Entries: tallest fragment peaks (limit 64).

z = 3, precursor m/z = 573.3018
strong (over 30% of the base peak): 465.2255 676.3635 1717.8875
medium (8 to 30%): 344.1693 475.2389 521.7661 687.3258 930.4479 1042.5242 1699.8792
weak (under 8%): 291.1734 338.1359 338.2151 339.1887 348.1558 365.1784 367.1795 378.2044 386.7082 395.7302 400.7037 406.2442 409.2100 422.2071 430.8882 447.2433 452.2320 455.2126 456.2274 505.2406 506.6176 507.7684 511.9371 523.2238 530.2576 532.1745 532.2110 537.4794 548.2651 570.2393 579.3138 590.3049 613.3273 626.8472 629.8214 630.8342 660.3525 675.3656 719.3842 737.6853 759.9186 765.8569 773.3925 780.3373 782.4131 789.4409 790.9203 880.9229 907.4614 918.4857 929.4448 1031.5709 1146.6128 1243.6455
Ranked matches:
  HSLHPDIEIPITW(diox)K, good, 90%
Modified residues: dioxidation on W13; Share of listed intensity explained: 75%; Cleavages seen: 10 of 13; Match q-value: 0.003; Source protein: OsmC family protein (Amuc_0342, B2UMX5); Observed mass: 1716.884 Da; Residues the ladder does not order: S2-H4, W13-K14
Ion assignments: b6++ (344.1693), y2-NH3 (348.1558), y2 (365.1784), y6-NH3++ (386.7082), b7++ (400.7037), a4 (447.2433), internal-PDIE (455.2126), b8-H2O++ (456.2274), b8++ (465.2255), b4 (475.2389), b9++ (521.7661), internal-PITW(diox) (530.2576), y4 (579.3138), y10-H2O++ (613.3273), b11++ (626.8472), y5 (676.3635), b6 (687.3258), y13-NH3++ (782.4131), y6 (789.4409), y13++ (790.9203), y7 (918.4857), b8 (929.4448), y8 (1031.5709), b9 (1042.5242), y9 (1146.6128), y10 (1243.6455), prec (1717.8875)

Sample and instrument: Species of origin: Akkermansia muciniphila ATCC BAA-835. The study asks how glycans shape growth and protein expression of Akkermansia muciniphila, Bifidobacterium breve and Bifidobacterium longum in monoculture and pairwise co-culture. Cultures were grown anaerobically for 24 h in BHI base medium alone or with glucose + N-acetylglucosamine, mucin or arabinoxylan, with three biological replicates each, and analysed by label-free proteomics. Cleavage enzyme: trypsin. The experiment used timsTOF Pro as its mass spectrometer.